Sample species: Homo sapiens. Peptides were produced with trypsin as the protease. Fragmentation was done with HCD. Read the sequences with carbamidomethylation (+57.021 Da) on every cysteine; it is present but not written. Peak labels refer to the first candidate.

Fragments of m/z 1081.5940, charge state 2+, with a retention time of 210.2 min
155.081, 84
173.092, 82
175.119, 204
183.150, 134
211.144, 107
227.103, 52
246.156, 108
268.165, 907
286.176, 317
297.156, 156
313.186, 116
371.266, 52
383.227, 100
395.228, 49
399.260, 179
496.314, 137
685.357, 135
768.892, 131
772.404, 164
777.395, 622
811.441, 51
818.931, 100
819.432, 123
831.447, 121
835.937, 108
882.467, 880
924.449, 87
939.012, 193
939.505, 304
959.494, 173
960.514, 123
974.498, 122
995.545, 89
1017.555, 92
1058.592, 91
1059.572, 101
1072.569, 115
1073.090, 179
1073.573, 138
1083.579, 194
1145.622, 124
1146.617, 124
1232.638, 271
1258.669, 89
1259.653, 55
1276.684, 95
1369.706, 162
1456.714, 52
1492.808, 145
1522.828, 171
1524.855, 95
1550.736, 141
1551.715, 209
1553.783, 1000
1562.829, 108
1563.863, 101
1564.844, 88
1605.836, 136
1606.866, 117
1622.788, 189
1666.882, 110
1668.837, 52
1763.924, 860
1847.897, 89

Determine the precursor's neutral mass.
Computed: 2161.173 Da. Method: (m/z − 1.00728) × 2.

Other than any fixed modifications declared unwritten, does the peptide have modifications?
None to report.

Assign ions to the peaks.
155.08 b2-H2O+, 173.09 b2+, 175.12 y1+, 183.15 int(LP-CO), 211.14 int(LP), 246.16 y2+, 268.17 b3-H2O+, 286.18 b3+, 371.27 a4+, 395.23 int(PLPS), 399.26 b4+, 496.31 b5+, 685.36 y12++, 768.89 y14-NH3++, 777.40 y14++, 831.45 y7+, 882.47 y16++, 939.01 y17++, 939.51 y17++ 13C, 959.49 y8+, 995.55 y18++, 1017.56 b10+, 1058.59 y9+, 1072.57 parent-H2O++, 1073.09 parent-NH3++, 1145.62 y10+, 1146.62 y10+ 13C, 1232.64 y11+, 1369.71 y12+, 1456.71 y13+, 1553.78 y14+, 1666.88 y15+, 1763.92 y16+

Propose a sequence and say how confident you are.
ATILPLPSHSSVQMQNLVAR, 0.99

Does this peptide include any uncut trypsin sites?
No.

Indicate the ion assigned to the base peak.
You are looking at y14+ at m/z 1553.783, which corresponds to the last 14 residues (PSHSSVQMQNLVAR), charge 1+.